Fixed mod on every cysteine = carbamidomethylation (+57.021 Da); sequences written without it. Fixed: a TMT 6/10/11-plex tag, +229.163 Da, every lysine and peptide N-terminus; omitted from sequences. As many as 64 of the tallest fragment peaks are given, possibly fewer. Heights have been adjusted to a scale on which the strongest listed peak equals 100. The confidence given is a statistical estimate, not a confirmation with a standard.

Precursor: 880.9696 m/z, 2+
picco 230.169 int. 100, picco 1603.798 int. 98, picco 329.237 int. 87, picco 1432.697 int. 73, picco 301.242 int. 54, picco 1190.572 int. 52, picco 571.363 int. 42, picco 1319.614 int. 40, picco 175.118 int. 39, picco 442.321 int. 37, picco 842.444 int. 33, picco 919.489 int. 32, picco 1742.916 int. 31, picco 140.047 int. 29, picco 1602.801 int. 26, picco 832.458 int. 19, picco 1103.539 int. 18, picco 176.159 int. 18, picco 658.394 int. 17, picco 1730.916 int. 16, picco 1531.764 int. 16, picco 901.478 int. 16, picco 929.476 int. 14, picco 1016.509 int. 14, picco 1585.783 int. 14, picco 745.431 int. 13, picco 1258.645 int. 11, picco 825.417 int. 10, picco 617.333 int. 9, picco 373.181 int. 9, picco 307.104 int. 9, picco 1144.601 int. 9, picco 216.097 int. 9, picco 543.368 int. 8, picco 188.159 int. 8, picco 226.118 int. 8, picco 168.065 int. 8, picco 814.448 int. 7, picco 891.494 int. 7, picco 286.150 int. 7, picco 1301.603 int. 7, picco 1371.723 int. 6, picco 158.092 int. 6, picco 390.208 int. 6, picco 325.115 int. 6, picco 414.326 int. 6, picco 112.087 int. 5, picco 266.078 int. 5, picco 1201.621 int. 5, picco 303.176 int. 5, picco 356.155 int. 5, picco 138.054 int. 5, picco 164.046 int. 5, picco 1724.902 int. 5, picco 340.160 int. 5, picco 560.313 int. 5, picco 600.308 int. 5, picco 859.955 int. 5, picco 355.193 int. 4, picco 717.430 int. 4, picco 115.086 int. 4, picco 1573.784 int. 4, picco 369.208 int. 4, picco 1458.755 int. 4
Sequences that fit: {"VLESSSSPQGGLSQR": 0.99}
Mods: only the fixed ones; Monoisotopic mass: 1759.9267 Da; Precursor error: -1.2 ppm; Explained intensity: 73%; Backbone bonds with an ion: 13 of 14; Source protein: Dynactin subunit 2 (NEMVEDRAFT_v1g242304, A7S251); Organism: Nematostella vectensis; Measured neutral mass: 1759.925 Da
Peak labels:
ion	m/z
y1	175.118
y2	303.176
y3	390.208
y5	560.313
y6	617.333
y8	842.444
y9	929.476
y10	1016.509
y11	1103.539
y12	1190.572
y13	1319.614
y14	1432.697
b1	329.237
b2	442.321
b3	571.363
b4	658.394
b5	745.431
b6	832.458
b7	919.489
b9	1144.601
b10	1201.621
b11	1258.645
b12	1371.723
b13	1458.755
y1-NH3	158.092
y2-NH3	286.150
y3-NH3	373.181
y6-NH3	600.308
y8-NH3	825.417
y13-H2O	1301.603
b6-H2O	814.448
b7-H2O	901.478
a1	301.242
a2	414.326
a3	543.368
a5	717.430
a7	891.494
int. SQ	216.097
int. PQ	226.118
int. PQGG	340.160
imm R-NH3	112.087
intact tag	230.169

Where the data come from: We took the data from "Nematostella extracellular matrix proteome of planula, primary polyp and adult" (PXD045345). This sample is of Nematostella vectensis origin. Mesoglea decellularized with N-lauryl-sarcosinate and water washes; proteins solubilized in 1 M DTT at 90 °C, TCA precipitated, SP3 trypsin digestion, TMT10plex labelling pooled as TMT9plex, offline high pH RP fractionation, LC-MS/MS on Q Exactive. Digest: trypsin. The mass spectrometer used for acquisition was Q Exactive.